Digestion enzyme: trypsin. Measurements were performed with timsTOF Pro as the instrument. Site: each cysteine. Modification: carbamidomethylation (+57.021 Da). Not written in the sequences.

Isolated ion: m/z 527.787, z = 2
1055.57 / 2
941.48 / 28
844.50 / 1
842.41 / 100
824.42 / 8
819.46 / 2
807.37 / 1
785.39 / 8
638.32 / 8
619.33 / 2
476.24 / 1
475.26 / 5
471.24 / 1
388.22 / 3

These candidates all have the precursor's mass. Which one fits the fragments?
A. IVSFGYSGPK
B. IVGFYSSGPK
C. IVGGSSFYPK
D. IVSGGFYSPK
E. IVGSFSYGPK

B, i.e. IVGFYSSGPK.

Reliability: firm
Ions assigned: 388.22 y4; 475.26 y5; 638.32 y6; 785.39 y7; 842.41 y8; 941.48 y9; 471.24 y9++